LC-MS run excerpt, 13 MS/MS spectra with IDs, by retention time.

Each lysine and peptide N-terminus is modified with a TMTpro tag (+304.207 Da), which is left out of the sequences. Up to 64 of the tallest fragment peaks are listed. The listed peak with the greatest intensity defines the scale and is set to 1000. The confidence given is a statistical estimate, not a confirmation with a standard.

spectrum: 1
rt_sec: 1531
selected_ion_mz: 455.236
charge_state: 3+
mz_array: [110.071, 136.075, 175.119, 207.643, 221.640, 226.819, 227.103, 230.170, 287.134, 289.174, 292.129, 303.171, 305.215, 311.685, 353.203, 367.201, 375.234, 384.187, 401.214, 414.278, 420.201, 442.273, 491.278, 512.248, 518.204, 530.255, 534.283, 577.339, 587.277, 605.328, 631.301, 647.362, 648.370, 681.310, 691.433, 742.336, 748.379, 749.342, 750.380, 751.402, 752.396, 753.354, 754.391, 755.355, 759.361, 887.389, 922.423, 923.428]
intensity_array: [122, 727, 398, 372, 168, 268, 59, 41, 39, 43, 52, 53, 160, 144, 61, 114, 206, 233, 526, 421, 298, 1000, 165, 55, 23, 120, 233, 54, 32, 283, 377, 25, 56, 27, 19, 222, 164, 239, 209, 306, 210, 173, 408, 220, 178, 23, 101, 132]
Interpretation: HYQTEPER, 0.99
Formula: C53[13C]7H91N15[15N]2O19
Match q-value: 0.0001
Neutral mass: 1362.686 Da
Ions assigned: 175.119: y(1) +R, 401.214: y(3) +PE, 530.255: y(4) +E, 631.301: y(5) +T, 759.361: y(6) +Q, 922.423: y(7) +Y, 442.273: b(1) +H, 221.640: b(1)^2, 303.171: b(2)^2 +Y, 367.201: b(3)^2 +Q, 287.134: y(2)-NH3, 384.187: y(3)-NH3, 512.248: y(4)-H2O, 742.336: y(6)-NH3, 414.278: a(1), 577.339: a(2), 227.103: int. EP, 292.129: int. YQ, 110.071: immonium H, 136.075: immonium Y, 305.215: intact tag

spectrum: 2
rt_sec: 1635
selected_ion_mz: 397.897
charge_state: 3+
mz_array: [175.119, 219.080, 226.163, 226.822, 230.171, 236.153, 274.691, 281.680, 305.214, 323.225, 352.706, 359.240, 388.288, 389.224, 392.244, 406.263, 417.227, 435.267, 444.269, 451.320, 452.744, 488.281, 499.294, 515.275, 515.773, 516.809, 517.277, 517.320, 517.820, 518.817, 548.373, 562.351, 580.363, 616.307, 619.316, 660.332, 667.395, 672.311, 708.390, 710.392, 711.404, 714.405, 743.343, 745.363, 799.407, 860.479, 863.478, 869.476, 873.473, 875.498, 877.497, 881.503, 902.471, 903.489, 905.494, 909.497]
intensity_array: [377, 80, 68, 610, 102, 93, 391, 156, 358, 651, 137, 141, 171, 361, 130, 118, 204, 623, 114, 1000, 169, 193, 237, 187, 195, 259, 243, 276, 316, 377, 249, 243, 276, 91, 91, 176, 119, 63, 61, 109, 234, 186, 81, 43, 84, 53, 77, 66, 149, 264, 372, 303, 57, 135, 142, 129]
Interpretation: ARGDEALR, 0.90
Formula: C43[13C]7H87N15[15N]2O16
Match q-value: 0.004
Neutral mass: 1190.669 Da
Ions assigned: 175.119: y(1) +R, 359.240: y(3) +AL, 488.281: y(4) +E, 660.332: y(6) +GD, 352.706: b(4)^2, 417.227: b(5)^2 +E, 452.744: b(6)^2 +A, 799.407: y(7)-NH3, 305.214: intact tag

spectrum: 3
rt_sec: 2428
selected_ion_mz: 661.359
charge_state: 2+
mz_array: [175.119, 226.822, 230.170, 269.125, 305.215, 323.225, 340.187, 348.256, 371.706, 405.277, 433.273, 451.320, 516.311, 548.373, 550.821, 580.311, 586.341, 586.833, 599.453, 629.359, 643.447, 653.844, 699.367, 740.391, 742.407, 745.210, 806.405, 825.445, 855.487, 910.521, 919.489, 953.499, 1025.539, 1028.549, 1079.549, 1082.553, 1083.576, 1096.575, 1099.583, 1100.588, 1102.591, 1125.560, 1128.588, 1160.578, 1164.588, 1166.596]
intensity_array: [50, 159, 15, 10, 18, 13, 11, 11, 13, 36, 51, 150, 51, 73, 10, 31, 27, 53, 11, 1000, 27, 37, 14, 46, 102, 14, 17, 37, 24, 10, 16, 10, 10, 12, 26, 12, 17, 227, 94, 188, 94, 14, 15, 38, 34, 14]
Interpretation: QM(ox)PEIVER, 0.85 or none of these, 0.15
Formula: C50[13C]7H97N13[15N]2O18S
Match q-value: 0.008
Neutral mass: 1320.703 Da
Ions assigned: 175.119: y(1) +R, 516.311: y(4) +IVE, 742.407: y(6) +PE, 371.706: y(6)^2, 433.273: b(1) +Q, 580.311: b(2) +M(ox), 806.405: b(4) +PE, 919.489: b(5) +I, 825.445: y(7)-CH4SO, 855.487: b(5)-CH4SO, 405.277: a(1), 629.359: precursor-CH4SO^2, 305.215: intact tag

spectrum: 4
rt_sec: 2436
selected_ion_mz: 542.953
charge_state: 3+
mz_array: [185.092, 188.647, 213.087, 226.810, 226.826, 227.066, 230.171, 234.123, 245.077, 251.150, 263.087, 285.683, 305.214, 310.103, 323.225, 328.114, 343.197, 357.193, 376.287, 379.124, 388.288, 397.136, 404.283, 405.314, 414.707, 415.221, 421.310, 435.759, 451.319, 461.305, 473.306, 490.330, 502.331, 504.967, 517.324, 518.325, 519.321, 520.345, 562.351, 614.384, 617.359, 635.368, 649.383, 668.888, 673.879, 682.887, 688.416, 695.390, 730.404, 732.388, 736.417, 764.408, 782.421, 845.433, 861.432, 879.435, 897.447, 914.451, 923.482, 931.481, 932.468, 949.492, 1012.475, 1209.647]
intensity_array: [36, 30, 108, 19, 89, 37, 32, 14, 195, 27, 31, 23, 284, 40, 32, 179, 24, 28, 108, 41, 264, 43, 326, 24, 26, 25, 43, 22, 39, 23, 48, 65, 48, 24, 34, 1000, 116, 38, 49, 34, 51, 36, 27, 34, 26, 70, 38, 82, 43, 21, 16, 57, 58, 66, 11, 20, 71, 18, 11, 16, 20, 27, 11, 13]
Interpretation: VNPDDSKED, 0.99
Formula: C56[13C]14H113N13[15N]4O26
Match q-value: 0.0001
Neutral mass: 1625.837 Da
Ions assigned: 263.087: y(2) +ED, 695.390: y(3) +K, 782.421: y(4) +S, 897.447: y(5) +D, 1012.475: y(6) +D, 404.283: b(1) +V, 518.325: b(2) +N, 730.404: b(4) +PD, 845.433: b(5) +D, 932.468: b(6) +S, 682.887: b(7)^2 +K, 245.077: y(2)-H2O, 764.408: y(4)-H2O, 879.435: y(5)-H2O, 914.451: b(6)-H2O, 673.879: b(7)-H2O^2, 376.287: a(1), 490.330: a(2), 185.092: int. PD-CO, 213.087: int. PD, 328.114: int. PDD, 502.331: int. SK-H2O, 520.345: int. SK, 562.351: int. KE, 617.359: int. DSK-H2O, 635.368: int. DSK, 649.383: int. SKE, 305.214: intact tag

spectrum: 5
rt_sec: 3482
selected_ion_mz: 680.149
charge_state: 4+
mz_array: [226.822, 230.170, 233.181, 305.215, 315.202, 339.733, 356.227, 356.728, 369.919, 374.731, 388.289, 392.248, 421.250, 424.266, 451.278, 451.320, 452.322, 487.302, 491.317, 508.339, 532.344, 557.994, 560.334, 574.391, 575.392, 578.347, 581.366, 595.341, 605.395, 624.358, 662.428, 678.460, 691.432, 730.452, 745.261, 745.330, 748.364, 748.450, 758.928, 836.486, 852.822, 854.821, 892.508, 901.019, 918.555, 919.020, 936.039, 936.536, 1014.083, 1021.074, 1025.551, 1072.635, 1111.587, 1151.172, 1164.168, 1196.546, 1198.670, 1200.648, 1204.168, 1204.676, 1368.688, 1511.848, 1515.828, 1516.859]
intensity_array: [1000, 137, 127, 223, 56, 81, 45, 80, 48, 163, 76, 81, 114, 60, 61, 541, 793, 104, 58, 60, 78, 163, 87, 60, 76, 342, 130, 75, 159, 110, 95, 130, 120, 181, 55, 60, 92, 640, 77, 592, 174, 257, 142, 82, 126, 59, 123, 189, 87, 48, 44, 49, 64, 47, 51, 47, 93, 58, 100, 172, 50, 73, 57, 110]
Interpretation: SVSLGVAQPDAYKDKAR, 0.99
Formula: C102[13C]21H204N26[15N]6O35
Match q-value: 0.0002
Neutral mass: 2716.567 Da
Ions assigned: 678.460: y(3) +KAR, 339.733: y(3)^2, 226.822: y(3)^3, 730.452: y(7)^2, 487.302: y(7)^3, 836.486: y(9)^2 +PD, 557.994: y(9)^3, 936.039: y(11)^2 +AQ, 624.358: y(11)^3, 1014.083: y(13)^2 +GV, 392.248: b(1) +S, 491.317: b(2) +V, 578.347: b(3) +S, 691.432: b(4) +L, 748.450: b(5) +G, 918.555: b(7) +VA, 560.334: b(3)-H2O, 305.215: intact tag, 936.536: y(11)^2 M+1

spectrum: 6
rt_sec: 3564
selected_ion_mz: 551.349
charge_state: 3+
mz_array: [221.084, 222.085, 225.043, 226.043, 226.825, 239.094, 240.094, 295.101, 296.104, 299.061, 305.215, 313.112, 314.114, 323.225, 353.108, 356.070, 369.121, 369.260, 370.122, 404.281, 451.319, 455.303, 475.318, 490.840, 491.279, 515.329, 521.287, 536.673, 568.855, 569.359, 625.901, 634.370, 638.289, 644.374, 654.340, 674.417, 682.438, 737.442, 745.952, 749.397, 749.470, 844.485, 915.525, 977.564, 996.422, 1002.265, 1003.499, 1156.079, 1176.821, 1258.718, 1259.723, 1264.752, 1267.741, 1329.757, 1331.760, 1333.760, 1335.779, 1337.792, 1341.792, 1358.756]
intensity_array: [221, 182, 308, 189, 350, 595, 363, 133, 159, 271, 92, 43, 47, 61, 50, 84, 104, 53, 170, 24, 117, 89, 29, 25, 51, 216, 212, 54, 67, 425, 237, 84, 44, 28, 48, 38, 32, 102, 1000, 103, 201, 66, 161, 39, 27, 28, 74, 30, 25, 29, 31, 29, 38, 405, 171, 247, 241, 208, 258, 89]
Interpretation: KATVELLNR, 0.90
Formula: C61[13C]14H132N16[15N]4O20
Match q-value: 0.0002
Neutral mass: 1651.025 Da
Ions assigned: 515.329: y(4), 644.374: y(5) +E, 844.485: y(7) +TV, 915.525: y(8) +A, 369.260: b(1)^2 +K, 455.303: b(3)^2 +AT, 569.359: b(5)^2 +VE, 625.901: b(6)^2 +L, 682.438: b(7)^2 +L, 305.215: intact tag

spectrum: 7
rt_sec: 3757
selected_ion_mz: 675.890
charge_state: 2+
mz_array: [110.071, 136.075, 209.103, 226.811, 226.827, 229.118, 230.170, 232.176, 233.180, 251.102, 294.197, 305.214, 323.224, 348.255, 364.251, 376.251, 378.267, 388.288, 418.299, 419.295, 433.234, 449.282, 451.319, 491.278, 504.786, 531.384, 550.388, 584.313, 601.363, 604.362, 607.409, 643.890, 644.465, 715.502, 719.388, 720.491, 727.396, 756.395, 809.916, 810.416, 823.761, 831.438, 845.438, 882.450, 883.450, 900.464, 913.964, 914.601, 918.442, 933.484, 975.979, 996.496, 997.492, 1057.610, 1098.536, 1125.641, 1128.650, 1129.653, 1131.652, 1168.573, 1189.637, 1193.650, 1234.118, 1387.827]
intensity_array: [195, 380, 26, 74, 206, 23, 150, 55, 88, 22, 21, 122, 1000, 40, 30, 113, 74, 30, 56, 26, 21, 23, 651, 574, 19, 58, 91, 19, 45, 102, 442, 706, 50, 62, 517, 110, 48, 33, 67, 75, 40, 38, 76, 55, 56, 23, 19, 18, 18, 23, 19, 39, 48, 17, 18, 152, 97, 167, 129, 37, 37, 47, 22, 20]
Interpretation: LILAAQM(ox)DR, 0.90
Formula: C52[13C]7H104N14[15N]2O17S
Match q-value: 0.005
Neutral mass: 1349.765 Da
Ions assigned: 933.484: y(8), 418.299: b(1) +L, 531.384: b(2) +I, 644.465: b(3) +L, 715.502: b(4) +A, 914.601: b(6) +AQ, 756.395: y(7)-CH4SO, 643.890: precursor-CH4SO^2, 305.214: intact tag

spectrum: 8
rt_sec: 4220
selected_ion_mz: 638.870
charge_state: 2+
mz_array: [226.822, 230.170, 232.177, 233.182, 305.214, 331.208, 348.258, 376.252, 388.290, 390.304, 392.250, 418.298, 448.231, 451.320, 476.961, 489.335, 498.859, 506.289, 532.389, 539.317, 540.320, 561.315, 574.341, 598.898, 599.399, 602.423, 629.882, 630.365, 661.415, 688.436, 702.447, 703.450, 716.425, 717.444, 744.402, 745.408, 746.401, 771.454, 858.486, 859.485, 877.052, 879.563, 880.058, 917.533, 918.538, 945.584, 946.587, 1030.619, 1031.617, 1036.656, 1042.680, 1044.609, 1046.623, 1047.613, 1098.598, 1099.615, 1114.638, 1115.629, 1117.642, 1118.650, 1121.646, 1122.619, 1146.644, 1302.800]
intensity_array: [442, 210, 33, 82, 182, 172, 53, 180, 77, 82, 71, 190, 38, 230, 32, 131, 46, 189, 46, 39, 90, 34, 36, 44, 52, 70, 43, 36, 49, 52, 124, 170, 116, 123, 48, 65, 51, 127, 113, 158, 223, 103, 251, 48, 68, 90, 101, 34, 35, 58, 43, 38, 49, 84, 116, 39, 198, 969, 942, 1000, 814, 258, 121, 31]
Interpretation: SNPILSWR, 0.90
Formula: C52[13C]7H94N14[15N]2O15
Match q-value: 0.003
Neutral mass: 1275.725 Da
Ions assigned: 448.231: y(3) +SWR, 561.315: y(4) +L, 771.454: y(6) +PI, 392.250: b(1) +S, 506.289: b(2) +N, 716.425: b(4) +PI, 688.436: a(4), 305.214: intact tag

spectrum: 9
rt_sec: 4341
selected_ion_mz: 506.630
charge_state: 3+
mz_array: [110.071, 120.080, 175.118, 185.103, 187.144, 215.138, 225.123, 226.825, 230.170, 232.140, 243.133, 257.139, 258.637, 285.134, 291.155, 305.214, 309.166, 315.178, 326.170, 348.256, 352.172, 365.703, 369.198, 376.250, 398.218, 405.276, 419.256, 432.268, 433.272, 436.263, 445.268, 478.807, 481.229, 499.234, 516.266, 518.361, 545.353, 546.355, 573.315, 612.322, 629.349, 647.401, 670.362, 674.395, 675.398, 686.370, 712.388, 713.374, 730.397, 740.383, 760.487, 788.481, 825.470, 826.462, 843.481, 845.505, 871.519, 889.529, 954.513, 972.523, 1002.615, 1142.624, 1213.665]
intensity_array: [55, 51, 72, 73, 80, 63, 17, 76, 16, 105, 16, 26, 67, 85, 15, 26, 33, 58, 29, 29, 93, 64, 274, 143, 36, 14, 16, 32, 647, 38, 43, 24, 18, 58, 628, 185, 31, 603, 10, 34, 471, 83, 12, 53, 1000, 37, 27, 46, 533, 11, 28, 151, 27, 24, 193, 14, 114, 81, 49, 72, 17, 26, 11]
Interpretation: AGIELTLFHGR, 0.99
Formula: C63[13C]7H113N17[15N]2O18
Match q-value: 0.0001
Neutral mass: 1516.868 Da
Ions assigned: 175.118: y(1) +R, 232.140: y(2) +G, 369.198: y(3) +H, 185.103: y(3)^2, 516.266: y(4) +F, 258.637: y(4)^2, 629.349: y(5) +L, 315.178: y(5)^2, 730.397: y(6) +T, 365.703: y(6)^2, 843.481: y(7) +L, 972.523: y(8) +E, 1142.624: y(10) +GI, 376.250: b(1) +A, 433.272: b(2) +G, 546.355: b(3) +I, 675.398: b(4) +E, 788.481: b(5) +L, 889.529: b(6) +T, 1002.615: b(7) +L, 352.172: y(3)-NH3, 612.322: y(5)-NH3, 712.388: y(6)-H2O, 713.374: y(6)-NH3, 825.470: y(7)-H2O, 826.462: y(7)-NH3, 954.513: y(8)-H2O, 871.519: b(6)-H2O, 348.256: a(1), 405.276: a(2), 518.361: a(3), 647.401: a(4), 760.487: a(5), 187.144: int. LT-CO, 215.138: int. LT, 225.123: int. IE-H2O, 243.133: int. IE, 257.139: int. FH-CO, 285.134: int. FH, 398.218: int. LFH, 110.071: immonium H, 120.080: immonium F, 305.214: intact tag

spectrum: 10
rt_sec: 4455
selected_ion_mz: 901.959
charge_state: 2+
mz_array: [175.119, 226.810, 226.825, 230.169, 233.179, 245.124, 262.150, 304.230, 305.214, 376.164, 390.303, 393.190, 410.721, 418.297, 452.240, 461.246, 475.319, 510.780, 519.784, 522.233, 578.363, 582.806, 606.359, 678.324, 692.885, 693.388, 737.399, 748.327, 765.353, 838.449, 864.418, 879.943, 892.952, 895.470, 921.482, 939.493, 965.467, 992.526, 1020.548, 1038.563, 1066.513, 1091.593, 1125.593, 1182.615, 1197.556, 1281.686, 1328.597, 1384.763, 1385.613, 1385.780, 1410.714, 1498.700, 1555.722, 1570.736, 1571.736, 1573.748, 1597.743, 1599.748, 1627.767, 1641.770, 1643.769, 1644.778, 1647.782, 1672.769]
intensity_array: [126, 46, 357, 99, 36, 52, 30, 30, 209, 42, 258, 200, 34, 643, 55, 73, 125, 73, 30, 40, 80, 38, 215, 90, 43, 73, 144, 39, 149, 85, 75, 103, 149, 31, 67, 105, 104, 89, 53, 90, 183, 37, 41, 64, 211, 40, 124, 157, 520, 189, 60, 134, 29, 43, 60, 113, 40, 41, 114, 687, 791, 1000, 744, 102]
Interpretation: LGMMTTVSGVEMSR, 0.99
Formula: C68[13C]7H132N18[15N]2O24S3
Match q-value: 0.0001
Neutral mass: 1801.903 Da
Ions assigned: 175.119: y(1) +R, 262.150: y(2) +S, 393.190: y(3) +M, 522.233: y(4) +E, 678.324: y(6) +GV, 765.353: y(7) +S, 864.418: y(8) +V, 965.467: y(9) +T, 1066.513: y(10) +T, 1197.556: y(11) +M, 1328.597: y(12) +M, 1385.613: y(13) +G, 418.297: b(1) +L, 475.319: b(2) +G, 606.359: b(3) +M, 737.399: b(4) +M, 838.449: b(5) +T, 939.493: b(6) +T, 1038.563: b(7) +V, 1125.593: b(8) +S, 1182.615: b(9) +G, 1281.686: b(10) +V, 1410.714: b(11) +E, 245.124: y(2)-NH3, 376.164: y(3)-NH3, 748.327: y(7)-NH3, 921.482: b(6)-H2O, 1020.548: b(7)-H2O, 390.303: a(1), 578.363: a(3), 892.952: precursor-H2O^2, 305.214: intact tag
Further peaks fit a co-eluting peptide: LPPVVPAGPNNPLGR, charge 2, m/z 901.53; its peaks: 895.470: y(9), 992.526: y(10), 1091.593: y(11), 1384.763: y(14)

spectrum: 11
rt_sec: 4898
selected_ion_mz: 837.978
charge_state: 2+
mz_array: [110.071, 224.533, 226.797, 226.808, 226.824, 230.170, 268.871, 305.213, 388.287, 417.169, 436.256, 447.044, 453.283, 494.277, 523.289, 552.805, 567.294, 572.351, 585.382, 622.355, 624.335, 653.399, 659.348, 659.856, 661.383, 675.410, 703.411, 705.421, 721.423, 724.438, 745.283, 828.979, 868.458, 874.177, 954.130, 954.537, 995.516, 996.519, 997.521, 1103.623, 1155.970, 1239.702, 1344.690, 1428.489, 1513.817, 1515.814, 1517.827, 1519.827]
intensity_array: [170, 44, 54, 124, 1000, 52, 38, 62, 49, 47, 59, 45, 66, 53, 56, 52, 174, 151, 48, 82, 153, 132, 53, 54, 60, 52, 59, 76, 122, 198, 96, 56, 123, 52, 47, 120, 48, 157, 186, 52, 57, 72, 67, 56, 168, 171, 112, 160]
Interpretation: MSVVPVADVLQGR, 0.90
Formula: C67[13C]7H128N18[15N]2O21S
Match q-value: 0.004
Neutral mass: 1673.941 Da
Ions assigned: 572.351: y(5), 954.537: y(9), 1239.702: y(12) +SVV, 436.256: b(1) +M, 523.289: b(2) +S, 622.355: b(3) +V, 721.423: b(4) +V, 1103.623: b(8), 703.411: b(4)-H2O, 828.979: precursor-H2O^2, 305.213: intact tag

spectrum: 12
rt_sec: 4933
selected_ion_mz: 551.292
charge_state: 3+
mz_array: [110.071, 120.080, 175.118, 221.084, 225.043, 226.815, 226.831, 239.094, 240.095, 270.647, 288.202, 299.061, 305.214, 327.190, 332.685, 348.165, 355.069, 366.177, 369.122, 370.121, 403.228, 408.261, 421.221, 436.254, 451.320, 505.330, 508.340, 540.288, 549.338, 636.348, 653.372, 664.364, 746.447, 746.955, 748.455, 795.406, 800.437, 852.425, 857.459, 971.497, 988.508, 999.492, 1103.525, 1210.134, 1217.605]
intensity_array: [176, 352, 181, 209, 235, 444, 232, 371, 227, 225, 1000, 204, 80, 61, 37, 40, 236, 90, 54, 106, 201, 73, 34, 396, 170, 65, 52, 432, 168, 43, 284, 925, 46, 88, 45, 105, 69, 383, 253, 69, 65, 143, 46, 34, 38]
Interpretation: MLDMGFIHDIR, 0.99
Formula: C67[13C]7H119N17[15N]2O19S2
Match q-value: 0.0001
Neutral mass: 1650.854 Da
Ions assigned: 175.118: y(1) +R, 288.202: y(2) +I, 403.228: y(3) +D, 540.288: y(4) +H, 270.647: y(4)^2, 653.372: y(5) +I, 327.190: y(5)^2, 800.437: y(6) +F, 857.459: y(7) +G, 988.508: y(8) +M, 1103.525: y(9) +D, 436.254: b(1) +M, 549.338: b(2) +L, 664.364: b(3) +D, 795.406: b(4) +M, 852.425: b(5) +G, 999.492: b(6) +F, 636.348: y(5)-NH3, 408.261: a(1), 971.497: a(6), 366.177: int. IHD, 110.071: immonium H, 120.080: immonium F, 305.214: intact tag

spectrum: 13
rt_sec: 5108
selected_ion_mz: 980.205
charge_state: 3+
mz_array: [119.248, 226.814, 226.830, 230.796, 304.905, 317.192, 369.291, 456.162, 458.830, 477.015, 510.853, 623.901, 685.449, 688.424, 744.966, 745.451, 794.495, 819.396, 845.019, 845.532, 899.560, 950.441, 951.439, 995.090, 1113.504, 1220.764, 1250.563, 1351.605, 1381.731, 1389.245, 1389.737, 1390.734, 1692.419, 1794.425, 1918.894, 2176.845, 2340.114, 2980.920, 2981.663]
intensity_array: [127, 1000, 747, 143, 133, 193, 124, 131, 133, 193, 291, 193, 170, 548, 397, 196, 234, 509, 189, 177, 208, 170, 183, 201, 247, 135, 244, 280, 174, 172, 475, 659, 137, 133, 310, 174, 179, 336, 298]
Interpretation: GLLKPEEIVTHYMPFEEAAR, 0.99
Formula: C122[13C]14H214N28[15N]4O37S
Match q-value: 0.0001
Neutral mass: 2937.593 Da
Ions assigned: 317.192: y(3) +AAR, 819.396: y(7), 950.441: y(8) +M, 1113.504: y(9) +Y, 1250.563: y(10) +H, 1351.605: y(11) +T, 1918.894: y(16), 510.853: b(4)^2, 623.901: b(6)^2 +PE, 688.424: b(7)^2 +E, 744.966: b(8)^2 +I, 794.495: b(9)^2 +V, 845.019: b(10)^2 +T, 995.090: b(12)^2 +HY, 951.439: y(16)-NH3^2

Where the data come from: Digestion enzyme: trypsin. The instrument was Orbitrap Fusion Lumos.